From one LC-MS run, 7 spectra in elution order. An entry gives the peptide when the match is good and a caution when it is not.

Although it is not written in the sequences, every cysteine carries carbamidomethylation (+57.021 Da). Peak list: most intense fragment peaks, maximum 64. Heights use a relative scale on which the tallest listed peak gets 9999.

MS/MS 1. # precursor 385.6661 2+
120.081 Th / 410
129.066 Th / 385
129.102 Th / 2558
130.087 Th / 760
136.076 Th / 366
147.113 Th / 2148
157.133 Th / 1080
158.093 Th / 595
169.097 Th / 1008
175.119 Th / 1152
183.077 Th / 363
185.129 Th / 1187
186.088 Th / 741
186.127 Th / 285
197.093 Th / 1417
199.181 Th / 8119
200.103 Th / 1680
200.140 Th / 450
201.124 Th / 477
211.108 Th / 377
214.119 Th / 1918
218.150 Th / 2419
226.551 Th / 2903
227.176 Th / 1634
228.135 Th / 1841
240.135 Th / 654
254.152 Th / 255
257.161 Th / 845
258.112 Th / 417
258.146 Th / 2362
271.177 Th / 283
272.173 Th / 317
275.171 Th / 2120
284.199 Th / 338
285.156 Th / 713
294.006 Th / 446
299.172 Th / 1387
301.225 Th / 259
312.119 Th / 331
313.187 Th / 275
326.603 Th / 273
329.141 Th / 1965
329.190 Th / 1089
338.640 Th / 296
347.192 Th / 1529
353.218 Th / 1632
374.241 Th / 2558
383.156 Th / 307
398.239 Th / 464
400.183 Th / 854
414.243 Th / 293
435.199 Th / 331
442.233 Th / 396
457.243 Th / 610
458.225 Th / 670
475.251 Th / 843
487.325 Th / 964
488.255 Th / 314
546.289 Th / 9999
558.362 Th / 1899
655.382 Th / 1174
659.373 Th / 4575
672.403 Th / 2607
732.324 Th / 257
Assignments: -
Possible identities: not identified
Some peaks fit a peptide that may have been co-isolated: VNAIVQK, charge 2, m/z 386.24; its peaks: y1 147.11, b2 214.12, y2 275.17, b3 285.16, y3 374.24, b4 398.24, y4 487.33, y5 558.36, y6 672.40

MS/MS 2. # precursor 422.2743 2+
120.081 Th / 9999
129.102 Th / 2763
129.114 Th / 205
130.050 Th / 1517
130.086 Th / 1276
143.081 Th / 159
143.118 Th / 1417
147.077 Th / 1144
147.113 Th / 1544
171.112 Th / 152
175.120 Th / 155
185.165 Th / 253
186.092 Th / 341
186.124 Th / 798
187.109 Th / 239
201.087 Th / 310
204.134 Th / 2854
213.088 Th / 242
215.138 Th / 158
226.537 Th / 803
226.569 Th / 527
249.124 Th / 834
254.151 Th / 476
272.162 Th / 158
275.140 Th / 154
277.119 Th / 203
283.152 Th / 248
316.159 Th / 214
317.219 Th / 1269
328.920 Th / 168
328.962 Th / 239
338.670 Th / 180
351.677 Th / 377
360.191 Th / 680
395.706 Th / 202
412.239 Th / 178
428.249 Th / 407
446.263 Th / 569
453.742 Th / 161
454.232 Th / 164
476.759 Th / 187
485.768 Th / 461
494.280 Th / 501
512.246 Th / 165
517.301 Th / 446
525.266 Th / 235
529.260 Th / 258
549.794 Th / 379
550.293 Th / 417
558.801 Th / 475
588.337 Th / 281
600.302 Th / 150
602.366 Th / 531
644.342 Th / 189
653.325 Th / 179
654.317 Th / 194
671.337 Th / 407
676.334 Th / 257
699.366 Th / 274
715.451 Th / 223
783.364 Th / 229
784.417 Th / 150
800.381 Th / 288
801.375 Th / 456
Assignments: -
Possible identities: none found

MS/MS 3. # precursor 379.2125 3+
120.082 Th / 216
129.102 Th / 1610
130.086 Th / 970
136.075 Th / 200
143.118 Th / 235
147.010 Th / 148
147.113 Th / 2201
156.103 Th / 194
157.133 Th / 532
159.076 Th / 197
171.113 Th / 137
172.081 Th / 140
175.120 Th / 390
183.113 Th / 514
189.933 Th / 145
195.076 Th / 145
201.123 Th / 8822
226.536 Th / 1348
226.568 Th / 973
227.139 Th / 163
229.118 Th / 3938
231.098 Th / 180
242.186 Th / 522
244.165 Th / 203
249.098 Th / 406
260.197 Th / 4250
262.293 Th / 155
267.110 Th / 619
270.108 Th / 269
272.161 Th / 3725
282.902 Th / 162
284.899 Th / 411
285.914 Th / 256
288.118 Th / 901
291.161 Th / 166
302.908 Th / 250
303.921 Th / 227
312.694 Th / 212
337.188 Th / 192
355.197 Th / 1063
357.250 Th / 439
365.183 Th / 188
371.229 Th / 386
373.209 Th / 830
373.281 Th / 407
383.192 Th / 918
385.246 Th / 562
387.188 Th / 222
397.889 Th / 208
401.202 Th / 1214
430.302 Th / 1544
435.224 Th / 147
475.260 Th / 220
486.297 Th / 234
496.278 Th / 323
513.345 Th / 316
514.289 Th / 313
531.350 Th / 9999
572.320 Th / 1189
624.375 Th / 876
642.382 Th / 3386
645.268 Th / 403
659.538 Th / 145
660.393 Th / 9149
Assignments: -
Possible identities: no confident match

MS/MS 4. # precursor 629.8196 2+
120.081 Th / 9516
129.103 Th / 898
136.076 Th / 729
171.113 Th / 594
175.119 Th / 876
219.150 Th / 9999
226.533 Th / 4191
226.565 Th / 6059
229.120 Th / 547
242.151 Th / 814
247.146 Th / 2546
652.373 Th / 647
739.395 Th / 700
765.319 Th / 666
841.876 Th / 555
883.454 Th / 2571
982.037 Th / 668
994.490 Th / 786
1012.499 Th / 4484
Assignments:
* 219.15 = a2
* 120.08 = F immonium
* 1012.50 = y9
* 883.45 = y8
* 247.15 = b2
* 129.10 = y1-H2O
* 242.15 = int. QL
* 994.49 = y9-H2O
* 136.08 = Y immonium
* 739.40 = y6
* 652.37 = y5
* 229.12 = int. VE
Possible identities:
1. FVEGSSYQLTK - 0.90
Precursor mass error: +0.4 ppm

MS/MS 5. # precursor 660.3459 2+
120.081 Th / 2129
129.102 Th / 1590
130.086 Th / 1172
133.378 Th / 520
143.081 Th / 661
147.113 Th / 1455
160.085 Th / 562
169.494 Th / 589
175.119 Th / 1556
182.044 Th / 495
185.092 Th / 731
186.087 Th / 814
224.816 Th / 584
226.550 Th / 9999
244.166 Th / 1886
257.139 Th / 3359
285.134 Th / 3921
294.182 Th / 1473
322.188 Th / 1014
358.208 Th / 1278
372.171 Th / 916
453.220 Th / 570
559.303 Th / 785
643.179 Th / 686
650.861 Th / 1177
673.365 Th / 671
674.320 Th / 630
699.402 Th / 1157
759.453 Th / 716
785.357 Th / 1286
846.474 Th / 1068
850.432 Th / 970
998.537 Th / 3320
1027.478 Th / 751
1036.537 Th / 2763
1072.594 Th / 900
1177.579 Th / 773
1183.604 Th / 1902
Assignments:
* 120.08 = F immonium
* 244.17 = y2
* 129.10 = y1-H2O
* 147.11 = y1
* 358.21 = y3
* 130.09 = y1-NH3
* 699.40 = y6
* 846.47 = y7
* 143.08 = b2
Possible identities:
1. AATTEFEVINPK - 0.95
Precursor mass error: +0.3 ppm
Further peaks fit a co-eluting peptide: HFSVEGQLEFK, charge 2, m/z 660.83; its peaks: b2 285.13, y2 294.18, b7 785.36, y7 850.43, b9 1027.48, y9 1036.54, y10 1183.60

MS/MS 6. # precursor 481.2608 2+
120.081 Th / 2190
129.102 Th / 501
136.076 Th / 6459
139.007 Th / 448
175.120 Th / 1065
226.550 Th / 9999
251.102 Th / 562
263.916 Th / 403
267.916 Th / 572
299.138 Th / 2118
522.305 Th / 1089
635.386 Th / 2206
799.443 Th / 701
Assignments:
* 136.08 = Y immonium
* 635.39 = y5
* 120.08 = F immonium
* 299.14 = a2
* 522.31 = y4
* 175.12 = y1
Possible identities:
1. YYLTFVR - 0.80

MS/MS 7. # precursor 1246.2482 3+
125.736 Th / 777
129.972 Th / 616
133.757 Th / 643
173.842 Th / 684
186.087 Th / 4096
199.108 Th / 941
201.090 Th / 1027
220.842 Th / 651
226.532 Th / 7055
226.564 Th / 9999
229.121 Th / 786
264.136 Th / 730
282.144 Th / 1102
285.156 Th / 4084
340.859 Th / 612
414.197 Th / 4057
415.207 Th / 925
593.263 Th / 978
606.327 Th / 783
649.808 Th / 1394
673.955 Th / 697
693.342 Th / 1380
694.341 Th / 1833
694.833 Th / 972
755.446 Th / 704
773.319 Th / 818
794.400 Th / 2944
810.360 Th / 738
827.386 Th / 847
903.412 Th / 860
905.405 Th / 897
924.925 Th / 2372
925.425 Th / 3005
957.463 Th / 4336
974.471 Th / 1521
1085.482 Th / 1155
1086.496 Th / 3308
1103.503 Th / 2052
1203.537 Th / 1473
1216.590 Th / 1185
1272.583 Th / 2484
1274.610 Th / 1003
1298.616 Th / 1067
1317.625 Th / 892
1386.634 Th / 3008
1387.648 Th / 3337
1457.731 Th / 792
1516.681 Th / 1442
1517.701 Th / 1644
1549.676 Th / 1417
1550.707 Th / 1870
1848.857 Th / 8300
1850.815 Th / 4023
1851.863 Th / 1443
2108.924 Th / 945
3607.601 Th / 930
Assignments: -
Possible identities: no reliable match

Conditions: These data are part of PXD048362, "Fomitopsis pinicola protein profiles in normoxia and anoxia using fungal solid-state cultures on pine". The sample was obtained from Fomitopsis pinicola. The peptides come from proteins digested with trypsin. Acquired on Orbitrap Exploris 480.